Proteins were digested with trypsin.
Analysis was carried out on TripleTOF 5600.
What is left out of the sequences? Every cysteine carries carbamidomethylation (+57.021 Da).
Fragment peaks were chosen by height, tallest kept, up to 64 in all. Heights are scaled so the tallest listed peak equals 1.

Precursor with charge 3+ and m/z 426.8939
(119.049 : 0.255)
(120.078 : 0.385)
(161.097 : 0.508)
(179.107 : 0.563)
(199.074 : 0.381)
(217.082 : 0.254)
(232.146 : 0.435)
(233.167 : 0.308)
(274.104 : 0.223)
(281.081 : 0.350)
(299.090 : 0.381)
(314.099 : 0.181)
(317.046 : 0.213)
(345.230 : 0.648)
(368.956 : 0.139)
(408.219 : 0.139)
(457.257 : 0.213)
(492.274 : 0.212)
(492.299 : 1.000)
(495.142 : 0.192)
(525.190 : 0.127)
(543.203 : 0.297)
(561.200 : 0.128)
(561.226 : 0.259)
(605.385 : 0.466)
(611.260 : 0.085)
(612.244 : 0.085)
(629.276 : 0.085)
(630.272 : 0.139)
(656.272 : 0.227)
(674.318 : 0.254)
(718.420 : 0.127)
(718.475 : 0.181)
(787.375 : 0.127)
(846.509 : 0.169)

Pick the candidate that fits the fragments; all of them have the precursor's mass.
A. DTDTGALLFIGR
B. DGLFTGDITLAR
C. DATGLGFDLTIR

(A)
Counting the matched b and y ions gives 8 for A, 0 for B and 0 for C.

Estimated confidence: 99%
Peaks accounted for: y2 at 232.146, y3 at 345.230, y4 at 492.299, y5 at 605.385, y6 at 718.475, y8 at 846.509, b2 at 217.082, b6 at 561.226, b7 at 674.318, b8 at 787.375, b2-H2O at 199.074, b3-H2O at 314.099, b6-H2O at 543.203, F immonium at 120.078